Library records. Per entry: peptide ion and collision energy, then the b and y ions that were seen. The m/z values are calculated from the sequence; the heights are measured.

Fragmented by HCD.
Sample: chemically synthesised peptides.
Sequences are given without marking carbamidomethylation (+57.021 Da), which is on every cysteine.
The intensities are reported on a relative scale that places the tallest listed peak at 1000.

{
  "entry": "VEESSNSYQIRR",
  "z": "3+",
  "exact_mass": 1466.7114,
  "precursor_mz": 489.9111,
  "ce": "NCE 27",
  "mz_array": [620.307, 684.829, 555.786, 229.118, 512.270, 468.754, 175.119, 411.733, 358.161, 368.217, 572.363, 331.220, 444.304, 286.685],
  "intensity_array": [1000, 539, 242, 151, 55, 22, 14, 12, 10, 3, 2, 2, 2, 1],
  "ann": ["y10^2+", "y11^2+", "y9^2+", "b2", "y8^2+", "y7^2+", "y1", "y6^2+", "b3", "y5^2+", "y4", "y2", "y3", "y4^2+"]
}

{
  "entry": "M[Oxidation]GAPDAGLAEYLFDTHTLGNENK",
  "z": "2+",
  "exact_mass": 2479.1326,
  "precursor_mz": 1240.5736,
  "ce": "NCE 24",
  "mz_array": [1103.027, 1138.545, 1013.501, 996.987, 1467.646, 1275.596, 1751.823, 1388.680, 1551.744, 561.263, 729.324, 1921.929, 276.101, 1205.551, 1128.528, 1092.467, 929.403, 800.361, 1992.966, 674.347, 1167.521, 912.453, 1919.884, 775.394, 559.218, 1680.786, 1167.056, 1110.499, 205.064, 488.181, 1705.753, 1352.619, 261.156],
  "intensity_array": [1000, 219, 213, 189, 164, 156, 151, 137, 135, 119, 113, 112, 107, 88, 86, 83, 82, 80, 79, 78, 75, 75, 64, 59, 59, 56, 51, 47, 46, 42, 41, 34, 32],
  "ann": ["y20^2+", "y21^2+", "y9", "y18^2+", "b14", "y11", "y15", "y12", "y13", "y5", "b8", "y17", "b3", "b12", "y10", "b11", "b10", "b9", "y18", "y6", "b22^2+", "y8", "b18", "y7", "b6", "y14", "y22^2+", "b21^2+", "b2", "b5", "b16", "b13", "y2"]
}

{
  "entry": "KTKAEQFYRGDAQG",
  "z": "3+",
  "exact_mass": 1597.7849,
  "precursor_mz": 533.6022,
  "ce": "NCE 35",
  "mz_array": [698.354, 662.836, 230.150, 762.384, 204.098, 913.416, 766.348, 735.852, 275.135, 279.666, 417.229, 603.284, 686.383, 576.812, 558.325, 358.245],
  "intensity_array": [1000, 463, 111, 94, 77, 58, 57, 45, 44, 41, 37, 36, 35, 35, 33, 24],
  "ann": ["b12^2+", "b11^2+", "b2", "b13^2+", "y2", "y8", "y7", "y13^2+", "y3", "b5^2+", "b7^2+", "y6", "b6", "b9^2+", "b5", "b3"]
}

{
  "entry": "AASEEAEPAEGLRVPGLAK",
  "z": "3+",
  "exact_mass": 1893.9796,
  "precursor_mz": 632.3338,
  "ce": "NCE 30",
  "mz_array": [604.362, 704.401, 768.923, 876.960, 668.883, 143.081, 833.444, 1207.716, 147.113, 230.114, 485.308, 218.150, 455.795, 910.583, 359.156, 555.835, 740.478, 488.199, 1039.626],
  "intensity_array": [1000, 633, 552, 289, 283, 200, 176, 124, 102, 88, 73, 68, 41, 35, 32, 27, 26, 25, 23],
  "ann": ["y12^2+", "y14^2+", "y15^2+", "y17^2+", "y13^2+", "b2", "y16^2+", "y12", "y1", "b3", "y5", "y2", "y9^2+", "y9", "b4", "y11^2+", "y7", "b5", "y10"]
}

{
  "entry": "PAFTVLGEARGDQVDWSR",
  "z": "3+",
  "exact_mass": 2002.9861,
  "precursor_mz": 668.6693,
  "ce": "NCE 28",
  "mz_array": [918.455, 744.863, 844.921, 688.321, 169.097, 953.974, 794.397, 316.166, 595.289, 448.230, 516.282, 417.213, 659.810, 175.119, 790.384, 629.366, 559.771],
  "intensity_array": [1000, 752, 609, 575, 521, 471, 408, 190, 161, 155, 120, 115, 98, 63, 54, 41, 39],
  "ann": ["y16^2+", "y13^2+", "y15^2+", "y12^2+", "b2", "y17^2+", "y14^2+", "b3", "y10^2+", "y3", "b5", "b4", "y11^2+", "y1", "y6", "b6", "y9^2+"]
}

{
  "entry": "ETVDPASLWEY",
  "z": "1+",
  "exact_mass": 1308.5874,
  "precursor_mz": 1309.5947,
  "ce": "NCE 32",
  "mz_array": [813.399, 865.409, 613.283, 700.315, 999.478, 445.193, 497.203, 1128.521, 231.098, 542.246],
  "intensity_array": [1000, 652, 528, 462, 410, 400, 214, 206, 186, 177],
  "ann": ["b8", "y7", "b6", "b7", "b9", "b4", "y3", "b10", "b2", "b5"]
}

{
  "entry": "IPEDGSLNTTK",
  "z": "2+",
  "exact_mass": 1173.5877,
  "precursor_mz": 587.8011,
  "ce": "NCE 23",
  "mz_array": [531.259, 964.458, 1061.511, 835.416, 211.144, 720.389, 455.214, 340.187, 147.113, 482.733, 463.251, 349.208, 248.160, 576.335, 663.367, 1028.490, 599.267, 512.235],
  "intensity_array": [1000, 88, 57, 41, 38, 28, 20, 19, 11, 11, 11, 8, 8, 8, 6, 6, 5, 3],
  "ann": ["y10^2+", "y9", "y10", "y8", "b2", "y7", "b4", "b3", "y1", "y9^2+", "y4", "y3", "y2", "y5", "y6", "b10", "b6", "b5"]
}